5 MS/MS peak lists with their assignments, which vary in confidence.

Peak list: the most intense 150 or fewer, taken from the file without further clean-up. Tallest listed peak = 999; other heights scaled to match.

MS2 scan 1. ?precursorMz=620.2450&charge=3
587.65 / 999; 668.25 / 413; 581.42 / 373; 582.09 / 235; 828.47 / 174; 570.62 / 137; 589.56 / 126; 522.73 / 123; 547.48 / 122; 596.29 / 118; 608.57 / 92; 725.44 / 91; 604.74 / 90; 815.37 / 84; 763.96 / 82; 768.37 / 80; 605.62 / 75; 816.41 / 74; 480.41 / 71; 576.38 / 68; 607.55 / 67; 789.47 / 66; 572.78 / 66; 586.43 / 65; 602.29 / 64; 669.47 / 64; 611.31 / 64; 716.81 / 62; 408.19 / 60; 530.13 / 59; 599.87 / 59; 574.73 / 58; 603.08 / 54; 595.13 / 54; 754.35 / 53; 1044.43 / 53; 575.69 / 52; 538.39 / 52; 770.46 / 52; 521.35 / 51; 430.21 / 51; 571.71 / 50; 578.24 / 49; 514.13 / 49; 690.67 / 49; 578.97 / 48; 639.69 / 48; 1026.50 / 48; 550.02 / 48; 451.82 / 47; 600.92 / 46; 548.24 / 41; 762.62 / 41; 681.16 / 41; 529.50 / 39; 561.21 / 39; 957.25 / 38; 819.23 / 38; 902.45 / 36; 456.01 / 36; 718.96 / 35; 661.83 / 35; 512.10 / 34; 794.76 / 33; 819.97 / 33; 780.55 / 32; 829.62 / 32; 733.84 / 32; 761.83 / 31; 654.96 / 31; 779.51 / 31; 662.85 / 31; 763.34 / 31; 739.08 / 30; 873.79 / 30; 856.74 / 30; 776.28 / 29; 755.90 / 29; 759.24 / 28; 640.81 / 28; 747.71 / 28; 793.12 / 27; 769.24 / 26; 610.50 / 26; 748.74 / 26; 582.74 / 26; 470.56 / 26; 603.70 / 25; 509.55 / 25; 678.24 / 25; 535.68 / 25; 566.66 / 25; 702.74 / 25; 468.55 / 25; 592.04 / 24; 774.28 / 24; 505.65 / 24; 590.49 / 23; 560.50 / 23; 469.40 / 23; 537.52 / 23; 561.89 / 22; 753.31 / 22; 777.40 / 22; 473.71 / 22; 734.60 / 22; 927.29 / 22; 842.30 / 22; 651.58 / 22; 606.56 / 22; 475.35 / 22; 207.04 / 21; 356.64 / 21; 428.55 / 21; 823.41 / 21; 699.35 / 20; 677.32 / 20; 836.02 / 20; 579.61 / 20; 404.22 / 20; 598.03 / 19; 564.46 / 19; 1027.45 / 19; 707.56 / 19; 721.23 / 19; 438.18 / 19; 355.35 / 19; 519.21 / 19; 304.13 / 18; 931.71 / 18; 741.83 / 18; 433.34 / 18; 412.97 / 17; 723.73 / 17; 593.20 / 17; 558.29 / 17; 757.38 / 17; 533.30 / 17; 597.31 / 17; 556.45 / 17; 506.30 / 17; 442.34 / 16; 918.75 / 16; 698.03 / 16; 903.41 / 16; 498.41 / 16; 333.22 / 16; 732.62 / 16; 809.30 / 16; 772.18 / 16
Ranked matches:
1. NS(ph)SSKEDESFGMFEGK	55%
2. NSS(ph)SKEDESFGMFEGK	30%
3. NSSS(ph)KEDESFGMFEGK	15%
Measured neutral mass: 1857.713 Da
Fragment annotation for the first candidate:
- 522.73: b9^2
- 547.48: b10-98^2
- 587.65: parent-98^3
- 596.29: b10^2
- 611.31: y5
- 668.25: y6
- 763.96: b13^2
- 815.37: y7
- 828.47: b14^2 or b7
- 902.45: y8
- 903.41: y8 M+1
- 1044.43: b9

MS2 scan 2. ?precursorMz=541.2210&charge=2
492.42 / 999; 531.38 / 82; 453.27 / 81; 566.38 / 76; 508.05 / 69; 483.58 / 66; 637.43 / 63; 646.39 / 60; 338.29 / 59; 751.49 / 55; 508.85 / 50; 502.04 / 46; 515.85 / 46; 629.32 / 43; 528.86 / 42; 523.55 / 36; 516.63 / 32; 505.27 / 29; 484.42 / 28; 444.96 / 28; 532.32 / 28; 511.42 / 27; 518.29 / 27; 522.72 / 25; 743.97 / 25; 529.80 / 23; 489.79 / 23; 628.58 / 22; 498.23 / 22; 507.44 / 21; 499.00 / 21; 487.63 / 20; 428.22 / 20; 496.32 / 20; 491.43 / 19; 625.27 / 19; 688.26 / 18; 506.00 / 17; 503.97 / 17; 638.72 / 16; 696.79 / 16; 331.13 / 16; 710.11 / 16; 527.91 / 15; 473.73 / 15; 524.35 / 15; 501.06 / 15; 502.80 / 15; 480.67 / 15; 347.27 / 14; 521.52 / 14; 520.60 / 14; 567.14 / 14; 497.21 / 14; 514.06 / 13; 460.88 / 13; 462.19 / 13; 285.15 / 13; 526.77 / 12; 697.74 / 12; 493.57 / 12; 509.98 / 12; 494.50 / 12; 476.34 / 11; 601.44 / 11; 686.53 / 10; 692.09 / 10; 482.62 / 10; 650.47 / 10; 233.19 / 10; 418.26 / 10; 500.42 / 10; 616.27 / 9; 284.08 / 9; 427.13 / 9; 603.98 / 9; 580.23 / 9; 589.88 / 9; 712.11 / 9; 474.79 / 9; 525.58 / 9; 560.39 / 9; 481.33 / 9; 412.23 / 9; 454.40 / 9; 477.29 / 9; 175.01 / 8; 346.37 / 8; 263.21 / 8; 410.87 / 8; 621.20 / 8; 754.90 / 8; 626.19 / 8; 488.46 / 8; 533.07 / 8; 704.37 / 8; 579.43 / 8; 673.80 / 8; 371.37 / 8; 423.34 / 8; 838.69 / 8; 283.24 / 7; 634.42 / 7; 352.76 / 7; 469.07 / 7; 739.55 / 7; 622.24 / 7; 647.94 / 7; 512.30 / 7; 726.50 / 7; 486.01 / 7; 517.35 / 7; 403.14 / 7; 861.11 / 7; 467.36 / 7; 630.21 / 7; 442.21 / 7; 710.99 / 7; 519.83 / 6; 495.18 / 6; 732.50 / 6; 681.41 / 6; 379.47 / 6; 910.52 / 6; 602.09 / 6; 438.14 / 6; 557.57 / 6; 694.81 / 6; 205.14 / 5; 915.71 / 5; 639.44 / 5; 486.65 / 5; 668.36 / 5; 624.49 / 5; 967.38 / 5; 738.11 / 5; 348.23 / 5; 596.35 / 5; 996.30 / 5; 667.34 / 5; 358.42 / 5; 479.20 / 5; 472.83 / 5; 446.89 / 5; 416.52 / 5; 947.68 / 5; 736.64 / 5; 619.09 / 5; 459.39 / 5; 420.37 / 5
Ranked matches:
1. S(ph)YNALDYR	90%
2. SY(ph)NALDYR	5%
Theoretical neutral mass: 1080.4277 Da | Error: -0.3 ppm | Measured neutral mass: 1080.427 Da
Fragment annotation for the first candidate:
- 338.29: y2
- 453.27: y3
- 454.40: y3 M+1
- 492.42: parent-98^2
- 498.23: b4-18
- 531.38: b5-98
- 566.38: y4
- 629.32: b5
- 630.21: b5 M+1
- 637.43: y5
- 646.39: b6-98
- 751.49: y6

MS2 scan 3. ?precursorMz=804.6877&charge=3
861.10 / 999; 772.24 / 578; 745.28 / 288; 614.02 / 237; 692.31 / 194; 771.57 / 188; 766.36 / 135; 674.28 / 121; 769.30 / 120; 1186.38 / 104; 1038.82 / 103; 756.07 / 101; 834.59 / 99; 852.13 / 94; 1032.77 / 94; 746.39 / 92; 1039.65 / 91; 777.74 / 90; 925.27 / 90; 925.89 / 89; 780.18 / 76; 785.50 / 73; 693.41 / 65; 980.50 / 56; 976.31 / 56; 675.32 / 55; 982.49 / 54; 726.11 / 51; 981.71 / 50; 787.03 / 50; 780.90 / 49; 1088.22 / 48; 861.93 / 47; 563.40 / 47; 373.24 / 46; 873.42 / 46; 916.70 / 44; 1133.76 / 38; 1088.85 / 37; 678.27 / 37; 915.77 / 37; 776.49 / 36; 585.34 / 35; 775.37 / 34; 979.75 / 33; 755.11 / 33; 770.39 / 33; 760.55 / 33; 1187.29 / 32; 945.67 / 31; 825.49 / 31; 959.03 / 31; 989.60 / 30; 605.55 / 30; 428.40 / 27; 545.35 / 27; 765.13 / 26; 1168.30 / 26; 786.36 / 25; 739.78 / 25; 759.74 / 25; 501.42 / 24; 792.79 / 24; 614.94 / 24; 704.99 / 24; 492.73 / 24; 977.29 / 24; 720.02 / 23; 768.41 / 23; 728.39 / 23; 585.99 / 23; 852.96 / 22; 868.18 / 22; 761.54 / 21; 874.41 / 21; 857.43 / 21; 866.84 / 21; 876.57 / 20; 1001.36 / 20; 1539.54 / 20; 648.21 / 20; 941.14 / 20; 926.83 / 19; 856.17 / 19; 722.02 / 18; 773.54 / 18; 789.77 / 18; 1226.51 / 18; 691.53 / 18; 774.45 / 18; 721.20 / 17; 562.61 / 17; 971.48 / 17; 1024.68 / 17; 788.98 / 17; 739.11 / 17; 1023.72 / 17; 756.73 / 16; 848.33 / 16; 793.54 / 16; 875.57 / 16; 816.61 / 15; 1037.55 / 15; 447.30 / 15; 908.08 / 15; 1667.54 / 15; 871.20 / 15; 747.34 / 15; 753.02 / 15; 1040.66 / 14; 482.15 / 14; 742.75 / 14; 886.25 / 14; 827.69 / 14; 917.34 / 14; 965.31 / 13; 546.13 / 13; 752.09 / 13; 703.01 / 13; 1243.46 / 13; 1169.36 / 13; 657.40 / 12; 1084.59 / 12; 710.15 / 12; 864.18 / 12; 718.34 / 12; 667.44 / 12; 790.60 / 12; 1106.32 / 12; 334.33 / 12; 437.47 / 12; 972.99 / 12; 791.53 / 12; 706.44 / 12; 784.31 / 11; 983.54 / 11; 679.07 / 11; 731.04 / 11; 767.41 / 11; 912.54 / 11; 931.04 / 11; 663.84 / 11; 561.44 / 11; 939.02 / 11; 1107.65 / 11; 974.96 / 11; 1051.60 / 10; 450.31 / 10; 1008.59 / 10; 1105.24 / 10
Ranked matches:
1. GYQTLES(ph)PTEGPAQQPSNNWK	95%
Theoretical neutral mass: 2411.0431 Da | Error: -0.8 ppm | From protein: Protein YIP (At2g39805, A0A178VQB7) | Measured neutral mass: 2411.041 Da
Fragment annotation:
- 563.40: b5
- 614.02: y11^2
- 674.28: b6-18
- 678.27: y12^2
- 692.31: b6
- 693.41: b6 M+1
- 745.28: y6
- 746.39: y6 M+1
- 772.24: parent-98^3
- 777.74: y14^2
- 785.50: b15-98^2
- 834.59: b15^2
- 852.13: y15-18^2 or y15-17^2
- 861.10: y15^2
- 873.42: y7
- 874.41: y7 M+1
- 876.57: y16-98^2
- 925.27: y16^2
- 1001.36: y8
- 1032.77: y18^2
- 1186.38: b10
- 1187.29: b10 M+1

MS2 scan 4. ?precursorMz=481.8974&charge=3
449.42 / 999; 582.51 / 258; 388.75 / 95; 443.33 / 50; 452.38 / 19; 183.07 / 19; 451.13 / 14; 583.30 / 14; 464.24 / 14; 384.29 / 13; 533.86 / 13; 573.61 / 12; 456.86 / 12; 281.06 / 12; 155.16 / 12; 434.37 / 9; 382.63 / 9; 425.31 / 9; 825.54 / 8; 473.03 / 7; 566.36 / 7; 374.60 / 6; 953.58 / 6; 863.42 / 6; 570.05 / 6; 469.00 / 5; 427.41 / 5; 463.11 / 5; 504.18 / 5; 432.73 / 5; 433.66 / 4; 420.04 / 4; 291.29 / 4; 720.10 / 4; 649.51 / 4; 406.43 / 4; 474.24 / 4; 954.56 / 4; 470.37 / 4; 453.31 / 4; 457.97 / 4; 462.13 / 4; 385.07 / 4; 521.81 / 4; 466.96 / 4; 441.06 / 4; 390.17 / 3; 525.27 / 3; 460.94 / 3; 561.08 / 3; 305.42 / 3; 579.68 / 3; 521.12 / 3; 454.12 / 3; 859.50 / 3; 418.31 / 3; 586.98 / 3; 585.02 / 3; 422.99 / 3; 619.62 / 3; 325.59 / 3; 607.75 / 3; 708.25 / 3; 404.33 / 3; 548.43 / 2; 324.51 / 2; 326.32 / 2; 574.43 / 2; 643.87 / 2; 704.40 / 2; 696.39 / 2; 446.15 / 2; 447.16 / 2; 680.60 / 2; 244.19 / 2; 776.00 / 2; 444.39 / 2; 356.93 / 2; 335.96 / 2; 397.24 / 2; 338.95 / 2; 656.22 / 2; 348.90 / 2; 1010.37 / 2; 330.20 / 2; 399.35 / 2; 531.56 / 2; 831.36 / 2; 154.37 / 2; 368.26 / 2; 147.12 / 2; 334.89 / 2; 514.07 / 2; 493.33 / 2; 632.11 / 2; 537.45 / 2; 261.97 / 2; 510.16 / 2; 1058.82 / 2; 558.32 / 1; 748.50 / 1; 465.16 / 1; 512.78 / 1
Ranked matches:
1. S(ph)LPLKEDFEASK	90%
Theoretical neutral mass: 1442.6694 Da | Error: +0.7 ppm | Measured neutral mass: 1442.670 Da
Fragment annotation:
- 388.75: y10^3
- 449.42: parent-98^3
- 582.51: y10^2

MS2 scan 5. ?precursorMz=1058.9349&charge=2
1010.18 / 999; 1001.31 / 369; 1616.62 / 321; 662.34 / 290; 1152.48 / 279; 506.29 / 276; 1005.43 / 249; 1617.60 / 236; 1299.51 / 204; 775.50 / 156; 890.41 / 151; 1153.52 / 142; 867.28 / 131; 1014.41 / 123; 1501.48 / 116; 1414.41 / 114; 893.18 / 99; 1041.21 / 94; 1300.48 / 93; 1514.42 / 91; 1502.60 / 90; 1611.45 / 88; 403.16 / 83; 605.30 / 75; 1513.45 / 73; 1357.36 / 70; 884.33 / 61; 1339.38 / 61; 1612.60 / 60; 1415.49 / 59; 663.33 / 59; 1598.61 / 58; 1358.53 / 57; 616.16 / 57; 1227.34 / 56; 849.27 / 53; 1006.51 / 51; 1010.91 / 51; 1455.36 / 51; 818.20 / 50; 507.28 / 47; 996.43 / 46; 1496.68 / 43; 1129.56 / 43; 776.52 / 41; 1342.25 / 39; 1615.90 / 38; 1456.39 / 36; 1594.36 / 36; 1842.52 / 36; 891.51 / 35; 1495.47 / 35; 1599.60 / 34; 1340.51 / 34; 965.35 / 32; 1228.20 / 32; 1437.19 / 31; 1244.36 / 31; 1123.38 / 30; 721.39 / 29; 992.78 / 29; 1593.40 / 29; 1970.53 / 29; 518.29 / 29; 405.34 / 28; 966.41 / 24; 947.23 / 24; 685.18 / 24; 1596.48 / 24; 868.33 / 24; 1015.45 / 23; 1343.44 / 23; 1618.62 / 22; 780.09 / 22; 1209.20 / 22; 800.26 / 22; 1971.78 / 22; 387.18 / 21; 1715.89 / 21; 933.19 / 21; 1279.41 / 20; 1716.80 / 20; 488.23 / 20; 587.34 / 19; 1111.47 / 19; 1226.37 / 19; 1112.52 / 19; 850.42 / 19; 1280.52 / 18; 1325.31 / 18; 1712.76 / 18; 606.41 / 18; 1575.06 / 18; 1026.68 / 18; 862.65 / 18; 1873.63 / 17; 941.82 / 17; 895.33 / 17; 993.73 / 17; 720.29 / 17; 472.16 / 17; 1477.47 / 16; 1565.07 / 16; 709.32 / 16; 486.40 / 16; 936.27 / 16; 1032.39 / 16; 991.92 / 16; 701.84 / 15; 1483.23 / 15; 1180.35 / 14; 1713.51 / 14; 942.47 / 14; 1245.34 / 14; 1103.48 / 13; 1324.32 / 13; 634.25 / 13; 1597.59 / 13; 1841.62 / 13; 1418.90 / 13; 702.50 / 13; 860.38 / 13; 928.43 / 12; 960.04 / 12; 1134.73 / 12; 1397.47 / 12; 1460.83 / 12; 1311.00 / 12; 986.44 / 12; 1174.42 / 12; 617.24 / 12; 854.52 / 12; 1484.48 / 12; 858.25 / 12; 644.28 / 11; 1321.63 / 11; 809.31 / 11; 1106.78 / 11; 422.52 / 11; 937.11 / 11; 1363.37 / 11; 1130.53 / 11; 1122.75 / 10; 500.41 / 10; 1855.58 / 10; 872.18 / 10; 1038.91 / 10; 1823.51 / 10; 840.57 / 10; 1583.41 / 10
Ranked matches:
1. SFS(ph)VDSDFFDDLGVTEEK	98%
Theoretical neutral mass: 2115.8562 Da | Error: -0.4 ppm | Measured neutral mass: 2115.855 Da
Fragment annotation:
- 387.18: y3-18
- 403.16: b4-98
- 506.29: y4
- 507.28: y4 M+1
- 518.29: b5-98
- 616.16: b5
- 617.24: b5 M+1
- 662.34: y6
- 663.33: y6 M+1
- 685.18: b6-18
- 720.29: b7-98
- 775.50: y7
- 776.52: y7 M+1
- 800.26: b7-18
- 818.20: b7
- 867.28: b8-98
- 868.33: b8-98 M+1
- 890.41: y8
- 891.51: y8 M+1
- 893.18: y16-98^2
- 947.23: b8-18
- 965.35: b8
- 1005.43: y9
- 1006.51: y9 M+1
- 1010.18: parent-98^2
- 1014.41: b9-98
- 1152.48: y10
- 1153.52: y10 M+1
- 1227.34: b10
- 1228.20: b10 M+1
- 1244.36: b11-98
- 1245.34: b11-98 M+1
- 1299.51: y11
- 1300.48: y11 M+1
- 1414.41: b13-98 or y12
- 1455.36: b12
- 1456.39: b12 M+1
- 1501.48: y13
- 1502.60: y13 M+1
- 1598.61: y14-18
- 1611.45: b14
- 1612.60: b14 M+1
- 1616.62: y14
- 1617.60: y14 M+1

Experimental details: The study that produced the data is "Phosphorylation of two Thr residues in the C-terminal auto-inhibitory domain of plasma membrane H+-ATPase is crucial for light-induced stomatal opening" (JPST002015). The analysed material came from Arabidopsis thaliana. Proteins were digested with trypsin. Source instrument: LTQ Orbitrap. MS2 resolution: low (0.5 m/z tolerance).